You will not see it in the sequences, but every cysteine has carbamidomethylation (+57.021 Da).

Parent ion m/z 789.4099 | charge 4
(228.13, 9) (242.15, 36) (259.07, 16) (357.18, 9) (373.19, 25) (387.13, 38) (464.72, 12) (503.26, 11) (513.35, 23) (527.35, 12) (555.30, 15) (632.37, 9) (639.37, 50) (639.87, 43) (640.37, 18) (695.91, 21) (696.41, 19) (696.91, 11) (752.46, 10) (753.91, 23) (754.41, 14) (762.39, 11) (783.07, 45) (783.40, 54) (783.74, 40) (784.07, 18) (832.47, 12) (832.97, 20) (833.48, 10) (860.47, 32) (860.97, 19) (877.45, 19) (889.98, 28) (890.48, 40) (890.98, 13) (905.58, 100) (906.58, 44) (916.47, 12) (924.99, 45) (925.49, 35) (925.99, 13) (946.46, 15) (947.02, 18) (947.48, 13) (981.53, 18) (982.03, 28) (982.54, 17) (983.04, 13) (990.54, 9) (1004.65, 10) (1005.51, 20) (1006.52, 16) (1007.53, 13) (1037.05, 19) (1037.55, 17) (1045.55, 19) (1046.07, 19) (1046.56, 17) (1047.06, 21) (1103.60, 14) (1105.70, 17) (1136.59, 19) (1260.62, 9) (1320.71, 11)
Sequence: no reliable match

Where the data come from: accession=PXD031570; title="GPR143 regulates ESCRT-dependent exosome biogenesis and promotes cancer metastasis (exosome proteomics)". The origin of the sample is Homo sapiens. Conditions of this sample: strain: MCF7; material: exosomes. Acquisition was done on Q Exactive. Fragments were measured at unit resolution, so match them within 0.5 m/z.